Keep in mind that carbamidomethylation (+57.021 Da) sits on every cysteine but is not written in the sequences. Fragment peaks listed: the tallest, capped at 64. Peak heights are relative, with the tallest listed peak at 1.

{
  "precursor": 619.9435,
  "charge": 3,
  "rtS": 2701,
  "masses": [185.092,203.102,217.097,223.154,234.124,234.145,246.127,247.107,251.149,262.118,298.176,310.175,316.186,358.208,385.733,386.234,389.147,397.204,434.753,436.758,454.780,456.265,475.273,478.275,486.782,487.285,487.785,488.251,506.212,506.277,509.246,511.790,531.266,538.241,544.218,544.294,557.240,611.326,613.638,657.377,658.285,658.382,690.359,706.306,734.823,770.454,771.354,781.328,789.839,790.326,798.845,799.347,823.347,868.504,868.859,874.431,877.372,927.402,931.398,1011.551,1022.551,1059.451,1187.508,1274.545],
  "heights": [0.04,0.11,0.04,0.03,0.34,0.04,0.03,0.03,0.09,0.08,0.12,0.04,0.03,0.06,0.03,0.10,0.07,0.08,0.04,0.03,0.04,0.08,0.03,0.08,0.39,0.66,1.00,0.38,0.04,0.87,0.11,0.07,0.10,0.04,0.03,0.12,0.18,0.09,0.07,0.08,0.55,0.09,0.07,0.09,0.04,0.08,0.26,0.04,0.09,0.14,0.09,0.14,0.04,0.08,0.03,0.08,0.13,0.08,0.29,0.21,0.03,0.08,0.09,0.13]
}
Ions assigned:
310.18	y2
397.20	y3
557.24	y4
658.29	y5
931.40	y7
1059.45	y8
1187.51	y10
1274.55	y11
706.31	y12(2+)
734.82	y13(2+)
798.85	y14(2+)
262.12	b2
799.35	b8
927.40	b9
544.22	b10(2+)
789.84	y14-H2O(2+)
790.33	y14-NH3(2+)
781.33	b8-H2O
234.12	a2
771.35	a8
Putative peptide: NFQGHSGAQCITCSYK [99%]
Mods: only the fixed ones; Molecular formula: C77H116N24O26S2; Explained intensity: 32%; Protein: FACT complex subunit SSRP1 (SSRP1, Q08945); Location: 331-346; Species: Homo sapiens; Stretches of unproven order: N1-F2, G7-A8, Y15-K16

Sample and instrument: Taxon: Homo sapiens. Precursor fragmentation: HCD.